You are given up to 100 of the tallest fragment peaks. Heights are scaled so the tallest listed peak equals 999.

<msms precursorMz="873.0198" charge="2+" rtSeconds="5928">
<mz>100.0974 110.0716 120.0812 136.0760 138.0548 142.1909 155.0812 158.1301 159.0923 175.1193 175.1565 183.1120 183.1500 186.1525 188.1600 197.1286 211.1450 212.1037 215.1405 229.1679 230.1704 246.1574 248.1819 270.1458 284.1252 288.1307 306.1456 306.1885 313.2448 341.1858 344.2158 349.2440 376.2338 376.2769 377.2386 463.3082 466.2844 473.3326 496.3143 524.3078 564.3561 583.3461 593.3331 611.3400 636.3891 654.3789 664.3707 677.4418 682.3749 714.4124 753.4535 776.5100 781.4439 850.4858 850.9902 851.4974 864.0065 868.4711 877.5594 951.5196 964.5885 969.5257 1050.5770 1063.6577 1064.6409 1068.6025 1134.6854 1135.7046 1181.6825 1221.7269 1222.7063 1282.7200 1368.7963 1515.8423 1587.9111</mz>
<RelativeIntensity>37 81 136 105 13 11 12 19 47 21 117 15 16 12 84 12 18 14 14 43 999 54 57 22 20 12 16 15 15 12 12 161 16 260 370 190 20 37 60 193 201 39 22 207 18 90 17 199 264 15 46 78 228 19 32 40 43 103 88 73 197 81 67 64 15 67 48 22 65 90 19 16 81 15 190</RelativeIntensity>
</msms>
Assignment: (tmt)-FFSAVSTVLTSK(tmt) - confident, 99%
Mods: a TMT 6/10/11-plex tag on the N-terminus and a TMT 6/10/11-plex tag on K12; Elemental formula: C76[13C]8H135N15[15N]2O22; Share of listed intensity explained: 78%; Bond coverage: 11 of 11; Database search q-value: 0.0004
Interpreted peaks: y1+ 376.2769, y2+ 463.3082, y3+ 564.3561, y4+ 677.4418, y5+ 776.5100, y6+ 877.5594, y7+ 964.5885, y8+ 1063.6577, y9+ 1134.6854, y10+ 1221.7269, y11+ 1368.7963, b1+ 377.2386, b2+ 524.3078, b3+ 611.3400, b4+ 682.3749, b5+ 781.4439, b6+ 868.4711, b7+ 969.5257, b8+ 1068.6025, b9+ 1181.6825, b10+ 1282.7200, b3-H2O+ 593.3331, b4-H2O+ 664.3707, b7-H2O+ 951.5196, b8-H2O+ 1050.5770, a1+ 349.2440, a2+ 496.3143, a3+ 583.3461, a4+ 654.3789, a5+ 753.4535, precursor-H2O++ 864.0065, int. LT-H2O 197.1286, int. LT 215.1405, int. FSA 306.1456, immonium F 120.0812, tag ion 230.1704

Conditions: Species: Felis catus. The study looks for serum protein biomarkers of feline primary cardiomyopathy with congestive heart failure. Serum from cats with cardiomyopathy and congestive heart failure, cats with asymptomatic cardiomyopathy and healthy cats was compared by TMT-based quantitative proteomics. Each run is a TMT sixplex pool of five samples plus a pooled internal standard. Serum proteins reduced (DTT), alkylated (IAA), acetone-precipitated, trypsin-digested, TMT sixplex labelled with pooled internal standard (126); nanoLC C18 120 min gradient on Q Exactive Plus, positive DDA Top8, HCD. The sample: material: serum. Enzyme used for proteolysis: trypsin.